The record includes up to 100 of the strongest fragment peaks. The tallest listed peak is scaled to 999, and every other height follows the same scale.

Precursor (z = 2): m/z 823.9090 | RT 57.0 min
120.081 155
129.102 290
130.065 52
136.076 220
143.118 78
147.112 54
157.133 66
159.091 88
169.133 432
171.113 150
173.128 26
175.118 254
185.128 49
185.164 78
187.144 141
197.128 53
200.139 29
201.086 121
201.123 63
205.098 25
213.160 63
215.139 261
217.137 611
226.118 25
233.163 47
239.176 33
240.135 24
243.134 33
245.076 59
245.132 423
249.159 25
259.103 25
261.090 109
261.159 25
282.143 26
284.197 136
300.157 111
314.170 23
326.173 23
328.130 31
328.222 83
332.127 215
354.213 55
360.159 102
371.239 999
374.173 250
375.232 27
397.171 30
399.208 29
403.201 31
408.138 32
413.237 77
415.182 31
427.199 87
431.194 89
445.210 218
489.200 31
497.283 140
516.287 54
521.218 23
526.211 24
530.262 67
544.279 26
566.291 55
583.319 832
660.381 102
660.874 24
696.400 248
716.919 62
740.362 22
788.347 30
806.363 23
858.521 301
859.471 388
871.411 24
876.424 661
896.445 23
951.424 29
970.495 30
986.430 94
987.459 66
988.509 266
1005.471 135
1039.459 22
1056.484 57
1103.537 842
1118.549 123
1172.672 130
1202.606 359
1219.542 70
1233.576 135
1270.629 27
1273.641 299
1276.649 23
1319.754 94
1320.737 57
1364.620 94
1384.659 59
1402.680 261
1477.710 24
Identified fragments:
| m/z | ion |
|---|---|
| 136.076 | Y immonium |
| 169.133 | int PV-CO |
| 175.118 | y1 |
| 197.128 | int PV |
| 201.086 | int EA |
| 217.137 | a2 |
| 245.076 | int DE |
| 245.132 | b2 |
| 261.090 | int ME |
| 282.143 | int EAV-H2O |
| 300.157 | int EAV |
| 326.173 | int IPD |
| 332.127 | int MEA |
| 354.213 | y3-NH3 |
| 371.239 | y3 |
| 374.173 | b3 |
| 408.138 | int DEY |
| 415.182 | int EAVD |
| 427.199 | b4-H2O |
| 431.194 | int MEAV |
| 445.210 | b4 |
| 516.287 | a5 |
| 544.279 | b5 |
| 566.291 | y5-NH3 |
| 583.319 | y5 |
| 696.400 | y6 |
| 788.347 | b7 |
| 859.471 | y7 |
| 970.495 | y8-H2O |
| 988.509 | y8 |
| 1103.537 | y9 |
| 1202.606 | y10 |
| 1273.641 | y11 |
| 1384.659 | y12-H2O |
| 1402.680 | y12 |
Best hit: LMEAVDEYIPDPVR (99%)
Elemental formula: C73H115N17O24S; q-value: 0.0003; Observed mass: 1645.803 Da; Residues the ladder does not order: L1-M2, P10-D11, P12-V13
Probably co-isolated: AVLMDLEPGTMDSLR, charge 2, m/z 824.41; its peaks: b2 171.113, b3 284.197, y3 375.232, b5 530.262, y8 876.424, y9 1005.471, y10 1118.549, y11 1233.576, y12 1364.620, y13 1477.710

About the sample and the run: Protease used: trypsin. Which instrument? Q Exactive HF.